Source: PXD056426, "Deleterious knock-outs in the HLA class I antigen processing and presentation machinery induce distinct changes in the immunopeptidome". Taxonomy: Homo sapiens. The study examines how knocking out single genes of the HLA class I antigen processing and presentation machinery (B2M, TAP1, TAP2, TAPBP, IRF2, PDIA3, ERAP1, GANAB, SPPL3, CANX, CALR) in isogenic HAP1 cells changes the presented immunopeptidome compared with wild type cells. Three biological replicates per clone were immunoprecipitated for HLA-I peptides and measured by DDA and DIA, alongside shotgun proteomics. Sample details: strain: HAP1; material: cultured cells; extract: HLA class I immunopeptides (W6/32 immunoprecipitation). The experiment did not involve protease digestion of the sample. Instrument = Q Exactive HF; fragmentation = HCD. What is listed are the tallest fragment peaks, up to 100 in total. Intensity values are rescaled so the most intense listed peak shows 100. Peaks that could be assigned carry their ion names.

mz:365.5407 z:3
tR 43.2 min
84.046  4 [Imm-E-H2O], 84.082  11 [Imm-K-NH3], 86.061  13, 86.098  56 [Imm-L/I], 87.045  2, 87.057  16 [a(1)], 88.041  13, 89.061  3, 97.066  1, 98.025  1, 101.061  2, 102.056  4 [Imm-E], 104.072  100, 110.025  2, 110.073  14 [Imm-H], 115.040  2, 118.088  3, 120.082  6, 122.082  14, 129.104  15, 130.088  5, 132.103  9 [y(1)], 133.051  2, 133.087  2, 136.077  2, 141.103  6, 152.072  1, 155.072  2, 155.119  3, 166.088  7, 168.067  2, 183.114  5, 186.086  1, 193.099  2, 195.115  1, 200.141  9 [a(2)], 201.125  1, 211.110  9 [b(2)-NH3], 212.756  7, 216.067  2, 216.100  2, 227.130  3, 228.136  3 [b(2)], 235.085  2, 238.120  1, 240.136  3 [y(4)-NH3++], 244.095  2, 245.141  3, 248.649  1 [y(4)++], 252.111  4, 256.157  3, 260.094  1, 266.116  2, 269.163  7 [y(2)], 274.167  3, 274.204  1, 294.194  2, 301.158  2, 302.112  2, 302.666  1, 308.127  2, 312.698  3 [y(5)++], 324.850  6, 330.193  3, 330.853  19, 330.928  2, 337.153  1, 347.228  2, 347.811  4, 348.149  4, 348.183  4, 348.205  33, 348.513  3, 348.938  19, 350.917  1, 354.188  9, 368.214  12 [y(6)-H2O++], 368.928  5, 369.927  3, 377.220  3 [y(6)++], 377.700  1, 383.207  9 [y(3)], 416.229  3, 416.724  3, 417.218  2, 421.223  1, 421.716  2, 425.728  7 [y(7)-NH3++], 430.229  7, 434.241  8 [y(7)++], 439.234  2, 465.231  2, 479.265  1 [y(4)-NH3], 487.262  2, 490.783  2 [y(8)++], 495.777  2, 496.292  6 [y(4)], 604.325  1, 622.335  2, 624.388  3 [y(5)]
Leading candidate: NLNEKINHL
Confidence: 0.99
Modifications: none | Precursor mass error: +11.2 ppm | Explained intensity: 33% | Cleavages seen: 8 of 8 | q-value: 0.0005 | Protein: Double-strand-break repair protein rad21 homolog (RAD21, O60216) | Protein positions: 201-209 | Species: Homo sapiens | Order not shown by the fragments: none